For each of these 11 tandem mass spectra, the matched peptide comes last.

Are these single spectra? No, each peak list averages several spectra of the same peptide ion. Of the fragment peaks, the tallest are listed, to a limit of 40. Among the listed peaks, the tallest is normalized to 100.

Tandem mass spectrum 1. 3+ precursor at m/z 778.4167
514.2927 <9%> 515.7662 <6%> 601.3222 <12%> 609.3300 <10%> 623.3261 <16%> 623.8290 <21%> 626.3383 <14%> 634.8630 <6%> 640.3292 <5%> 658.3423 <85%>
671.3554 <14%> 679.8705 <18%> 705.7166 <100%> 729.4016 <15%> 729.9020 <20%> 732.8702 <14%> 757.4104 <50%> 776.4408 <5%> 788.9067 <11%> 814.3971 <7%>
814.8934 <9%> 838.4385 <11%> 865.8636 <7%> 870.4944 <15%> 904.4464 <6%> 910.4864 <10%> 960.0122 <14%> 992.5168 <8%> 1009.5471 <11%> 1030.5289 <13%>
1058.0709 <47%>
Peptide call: SMPVVDLHIPTLC(+57.02)LVGSPNVGK (fairly high)
Molecular formula: C103H173N27O30S2
Labelled peaks: 514.2927 -> y5, 515.7662 -> y10²⁺, 601.3222 -> y6, 640.3292 -> y7-H2O, 658.3423 -> y7, 671.3554 -> y13²⁺, 705.7166 -> y20³⁺, 757.4104 -> y8, 788.9067 -> b14²⁺, 838.4385 -> b15²⁺, 870.4944 -> y9, 960.0122 -> y18²⁺, 992.5168 -> b9, 1009.5471 -> y19²⁺, 1030.5289 -> y10, 1058.0709 -> y20²⁺

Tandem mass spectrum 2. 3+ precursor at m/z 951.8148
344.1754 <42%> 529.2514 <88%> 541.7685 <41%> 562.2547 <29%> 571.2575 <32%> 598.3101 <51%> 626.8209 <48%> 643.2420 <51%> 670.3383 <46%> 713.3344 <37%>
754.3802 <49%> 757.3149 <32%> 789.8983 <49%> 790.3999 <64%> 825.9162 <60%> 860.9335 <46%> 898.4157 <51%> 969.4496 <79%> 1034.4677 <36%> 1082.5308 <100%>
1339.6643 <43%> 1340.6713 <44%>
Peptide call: TLEANPSGQAILGSPAAAAVIDAC(+57.02)NSLLE (fairly high)
Molecular formula: C121H201N33O44S
Labelled peaks: 344.1754 -> b3, 529.2514 -> b5, 713.3344 -> b7, 898.4157 -> b9, 969.4496 -> b10, 1034.4677 -> y9, 1082.5308 -> b11, 1339.6643 -> b14, 1340.6713 -> b14 iso1

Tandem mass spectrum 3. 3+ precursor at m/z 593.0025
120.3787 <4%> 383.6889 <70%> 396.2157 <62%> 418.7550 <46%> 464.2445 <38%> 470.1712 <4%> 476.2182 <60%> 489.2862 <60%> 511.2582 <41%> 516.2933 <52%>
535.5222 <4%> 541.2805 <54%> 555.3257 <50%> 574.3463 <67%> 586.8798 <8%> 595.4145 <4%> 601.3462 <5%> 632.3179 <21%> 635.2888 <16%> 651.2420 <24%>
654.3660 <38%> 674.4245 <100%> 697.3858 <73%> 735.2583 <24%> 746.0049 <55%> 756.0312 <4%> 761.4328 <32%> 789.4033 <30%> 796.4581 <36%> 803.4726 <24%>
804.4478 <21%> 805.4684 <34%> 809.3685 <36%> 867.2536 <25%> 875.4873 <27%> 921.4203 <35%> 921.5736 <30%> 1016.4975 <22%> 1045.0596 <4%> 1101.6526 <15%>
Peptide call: TFTPTQLLAMVLSNLK (fairly high)
Molecular formula: C81H137N19O23S
Labelled peaks: 574.3463 -> y5, 789.4033 -> b7, 804.4478 -> y7, 875.4873 -> y8, 1101.6526 -> y10

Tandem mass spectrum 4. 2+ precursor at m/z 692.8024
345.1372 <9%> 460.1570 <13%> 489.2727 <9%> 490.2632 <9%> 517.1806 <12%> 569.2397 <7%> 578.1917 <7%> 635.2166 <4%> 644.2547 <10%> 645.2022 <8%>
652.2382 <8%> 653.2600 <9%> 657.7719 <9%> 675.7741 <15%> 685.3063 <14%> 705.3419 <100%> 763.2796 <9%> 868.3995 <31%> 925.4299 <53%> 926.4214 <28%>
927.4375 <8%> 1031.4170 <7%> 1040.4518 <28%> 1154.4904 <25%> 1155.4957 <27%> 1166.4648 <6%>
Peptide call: TENDGYTDQSVR (high)
Molecular formula: C55H85N17O25
Labelled peaks: 345.1372 -> b3, 460.1570 -> b4, 489.2727 -> y4, 517.1806 -> b5, 569.2397 -> y10-NH3²⁺, 705.3419 -> y6, 763.2796 -> b7-H2O, 868.3995 -> y7, 925.4299 -> y8, 926.4214 -> y8 iso1, 927.4375 -> y8 iso2, 1040.4518 -> y9, 1154.4904 -> y10, 1155.4957 -> y10 iso1

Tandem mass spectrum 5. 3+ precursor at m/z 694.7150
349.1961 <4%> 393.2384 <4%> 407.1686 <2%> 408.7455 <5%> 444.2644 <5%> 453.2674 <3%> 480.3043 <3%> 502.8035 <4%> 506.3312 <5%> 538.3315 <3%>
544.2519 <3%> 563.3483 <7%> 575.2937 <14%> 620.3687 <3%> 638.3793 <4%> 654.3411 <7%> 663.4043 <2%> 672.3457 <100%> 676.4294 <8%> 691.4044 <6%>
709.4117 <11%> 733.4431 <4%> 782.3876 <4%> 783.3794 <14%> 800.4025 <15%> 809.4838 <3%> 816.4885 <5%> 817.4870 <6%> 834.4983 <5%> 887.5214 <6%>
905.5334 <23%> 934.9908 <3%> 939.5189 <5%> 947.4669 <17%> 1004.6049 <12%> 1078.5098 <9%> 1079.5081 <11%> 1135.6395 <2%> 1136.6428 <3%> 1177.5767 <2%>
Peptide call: PVPVIGLGTAVMFQPPETTK (high)
Molecular formula: C96H156N22O27S
Labelled peaks: 393.2384 -> b4, 407.1686 -> int. MFQ, 480.3043 -> int. PVIGL, 506.3312 -> b5, 563.3483 -> b6, 575.2937 -> y5, 654.3411 -> y6-H2O, 672.3457 -> y6, 676.4294 -> b7, 733.4431 -> b8, 782.3876 -> y7-H2O, 783.3794 -> y7-NH3, 800.4025 -> y7, 816.4885 -> b9-H2O, 834.4983 -> b9, 887.5214 -> b10-H2O, 905.5334 -> b10, 934.9908 -> y18-NH3²⁺, 947.4669 -> y8, 1004.6049 -> b11, 1078.5098 -> y9, 1079.5081 -> y9 iso1, 1135.6395 -> b12, 1136.6428 -> b12 iso1, 1177.5767 -> y10

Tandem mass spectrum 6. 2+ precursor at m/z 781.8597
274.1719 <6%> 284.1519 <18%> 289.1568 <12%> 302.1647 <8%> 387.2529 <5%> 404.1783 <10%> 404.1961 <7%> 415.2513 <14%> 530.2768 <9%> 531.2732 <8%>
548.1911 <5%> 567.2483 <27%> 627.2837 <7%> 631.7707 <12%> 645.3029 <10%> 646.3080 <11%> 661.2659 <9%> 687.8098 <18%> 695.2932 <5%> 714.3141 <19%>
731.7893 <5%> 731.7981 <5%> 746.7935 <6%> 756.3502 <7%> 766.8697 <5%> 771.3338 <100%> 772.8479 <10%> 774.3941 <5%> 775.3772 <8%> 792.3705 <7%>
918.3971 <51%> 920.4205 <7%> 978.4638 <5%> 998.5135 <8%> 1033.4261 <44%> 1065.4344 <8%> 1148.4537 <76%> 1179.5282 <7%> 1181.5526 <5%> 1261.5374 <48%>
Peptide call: TSILDDFGFYDNR (high)
Molecular formula: C70H99N17O24
Labelled peaks: 274.1719 -> a3, 289.1568 -> y2, 302.1647 -> b3, 387.2529 -> a4, 415.2513 -> b4, 530.2768 -> b5, 567.2483 -> y4, 645.3029 -> b6, 687.8098 -> y11²⁺, 714.3141 -> y5, 771.3338 -> y6, 772.8479 -> parent-H2O²⁺, 792.3705 -> b7, 918.3971 -> y7, 1033.4261 -> y8, 1148.4537 -> y9, 1261.5374 -> y10

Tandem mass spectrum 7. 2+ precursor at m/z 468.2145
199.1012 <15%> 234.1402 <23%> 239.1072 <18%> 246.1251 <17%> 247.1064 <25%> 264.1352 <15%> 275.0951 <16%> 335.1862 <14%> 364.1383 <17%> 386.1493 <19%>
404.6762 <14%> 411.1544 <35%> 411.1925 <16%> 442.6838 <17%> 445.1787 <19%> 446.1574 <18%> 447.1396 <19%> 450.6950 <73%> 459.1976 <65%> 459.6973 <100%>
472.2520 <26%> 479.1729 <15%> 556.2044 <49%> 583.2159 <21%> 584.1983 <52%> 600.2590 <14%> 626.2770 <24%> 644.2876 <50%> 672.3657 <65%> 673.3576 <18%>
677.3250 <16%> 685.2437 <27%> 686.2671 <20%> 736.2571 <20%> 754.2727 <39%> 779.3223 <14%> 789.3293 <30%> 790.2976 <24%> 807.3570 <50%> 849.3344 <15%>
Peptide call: QYGDHTSK (high)
Molecular formula: C39H58N12O15
Labelled peaks: 234.1402 -> y2, 239.1072 -> int. HT, 264.1352 -> a2, 275.0951 -> b2-NH3, 335.1862 -> y3, 386.1493 -> b7-H2O²⁺, 411.1544 -> int. GDHT, 446.1574 -> b4-H2O, 447.1396 -> b4-NH3, 459.1976 -> parent-H2O²⁺, 459.6973 -> parent-NH3²⁺, 472.2520 -> y4, 583.2159 -> b5-H2O, 584.1983 -> b5-NH3, 626.2770 -> y6-H2O, 644.2876 -> y6, 685.2437 -> b6-NH3, 789.3293 -> b7, 790.2976 -> y7-NH3, 807.3570 -> y7

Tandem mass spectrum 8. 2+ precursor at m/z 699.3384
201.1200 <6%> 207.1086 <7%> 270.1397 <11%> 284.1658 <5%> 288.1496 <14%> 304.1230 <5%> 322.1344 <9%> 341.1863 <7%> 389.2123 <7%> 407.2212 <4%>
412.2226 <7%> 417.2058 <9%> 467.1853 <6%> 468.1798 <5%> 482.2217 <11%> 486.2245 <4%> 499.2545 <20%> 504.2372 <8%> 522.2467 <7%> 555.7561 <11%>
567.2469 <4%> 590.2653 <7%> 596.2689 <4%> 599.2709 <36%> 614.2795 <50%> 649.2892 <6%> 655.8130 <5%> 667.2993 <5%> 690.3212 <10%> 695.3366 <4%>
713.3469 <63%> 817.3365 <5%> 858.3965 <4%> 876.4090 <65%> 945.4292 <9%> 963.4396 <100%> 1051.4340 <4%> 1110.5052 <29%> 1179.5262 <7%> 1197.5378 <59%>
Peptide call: SISFSYVDSAGHK (high)
Molecular formula: C62H92N16O21
Labelled peaks: 201.1200 -> b2, 270.1397 -> b3-H2O, 284.1658 -> y2, 288.1496 -> b3, 304.1230 -> int. SFS-H2O, 322.1344 -> int. SFS, 341.1863 -> y3, 412.2226 -> y4, 417.2058 -> b4-H2O, 482.2217 -> y9²⁺, 499.2545 -> y5, 504.2372 -> b5-H2O, 522.2467 -> b5, 555.7561 -> y10²⁺, 590.2653 -> y11-H2O²⁺, 596.2689 -> y6-H2O, 599.2709 -> y11²⁺, 614.2795 -> y6, 655.8130 -> y12²⁺, 667.2993 -> b6-H2O, 690.3212 -> parent-H2O²⁺, 695.3366 -> y7-H2O, 713.3469 -> y7, 858.3965 -> y8-H2O, 876.4090 -> y8, 945.4292 -> y9-H2O, 963.4396 -> y9, 1110.5052 -> y10, 1179.5262 -> y11-H2O, 1197.5378 -> y11

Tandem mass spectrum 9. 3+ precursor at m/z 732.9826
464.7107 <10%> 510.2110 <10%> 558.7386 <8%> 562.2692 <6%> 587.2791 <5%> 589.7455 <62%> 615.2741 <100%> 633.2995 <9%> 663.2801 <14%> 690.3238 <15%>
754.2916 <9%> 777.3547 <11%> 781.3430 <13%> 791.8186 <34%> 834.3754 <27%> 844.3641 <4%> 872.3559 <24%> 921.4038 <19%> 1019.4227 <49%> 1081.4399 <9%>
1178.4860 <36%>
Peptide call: RDNTQPC(+57.02)FPC(+57.02)SGSGAQVC(+57.02)R (high)
Molecular formula: C86H137N31O31S3
Labelled peaks: 510.2110 -> b8²⁺, 558.7386 -> b9²⁺, 562.2692 -> y4, 587.2791 -> a5, 589.7455 -> y11²⁺, 615.2741 -> b5, 633.2995 -> y5, 663.2801 -> y12²⁺, 690.3238 -> y6, 754.2916 -> b13²⁺, 777.3547 -> y7, 791.8186 -> y14²⁺, 834.3754 -> y8, 844.3641 -> a7, 872.3559 -> b7, 921.4038 -> y9, 1019.4227 -> b8, 1081.4399 -> y10, 1178.4860 -> y11

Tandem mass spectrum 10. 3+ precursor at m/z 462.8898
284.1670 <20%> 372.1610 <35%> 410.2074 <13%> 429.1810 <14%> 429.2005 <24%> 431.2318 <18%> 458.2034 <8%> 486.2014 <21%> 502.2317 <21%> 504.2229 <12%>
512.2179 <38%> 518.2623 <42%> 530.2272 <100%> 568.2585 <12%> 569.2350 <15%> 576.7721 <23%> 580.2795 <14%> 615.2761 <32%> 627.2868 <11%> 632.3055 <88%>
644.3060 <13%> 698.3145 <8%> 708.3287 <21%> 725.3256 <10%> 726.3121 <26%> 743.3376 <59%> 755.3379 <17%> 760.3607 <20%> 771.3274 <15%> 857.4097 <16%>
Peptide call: SFHGTPQNSFHK (high)
Molecular formula: C62H87N19O18
Labelled peaks: 284.1670 -> y2, 372.1610 -> b3, 429.1810 -> b4, 431.2318 -> y3, 486.2014 -> int. NSFH, 502.2317 -> a5, 512.2179 -> b5-H2O, 518.2623 -> y4, 530.2272 -> b5, 568.2585 -> y10-NH3²⁺, 576.7721 -> y10²⁺, 615.2761 -> y5-NH3, 632.3055 -> y5, 743.3376 -> y6-NH3, 755.3379 -> b7, 760.3607 -> y6, 857.4097 -> y7

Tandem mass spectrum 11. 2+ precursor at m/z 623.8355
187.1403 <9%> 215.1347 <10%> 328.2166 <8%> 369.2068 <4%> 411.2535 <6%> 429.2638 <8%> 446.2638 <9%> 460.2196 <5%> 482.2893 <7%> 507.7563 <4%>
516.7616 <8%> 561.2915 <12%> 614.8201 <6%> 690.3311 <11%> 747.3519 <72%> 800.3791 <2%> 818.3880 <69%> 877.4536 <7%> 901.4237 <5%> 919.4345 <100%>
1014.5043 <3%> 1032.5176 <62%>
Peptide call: TIITAGEDATVR (high)
Molecular formula: C52H91N15O20
Labelled peaks: 187.1403 -> a2, 215.1347 -> b2, 328.2166 -> b3, 411.2535 -> b4-H2O, 429.2638 -> b4, 446.2638 -> y4, 460.2196 -> y9²⁺, 482.2893 -> b5-H2O, 507.7563 -> y10-H2O²⁺, 516.7616 -> y10²⁺, 561.2915 -> y5, 614.8201 -> parent-H2O²⁺, 690.3311 -> y6, 747.3519 -> y7, 800.3791 -> y8-H2O, 818.3880 -> y8, 901.4237 -> y9-H2O, 919.4345 -> y9, 1014.5043 -> y10-H2O, 1032.5176 -> y10

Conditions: The sample derives from Zea mays. Spectra were acquired by CID fragmentation.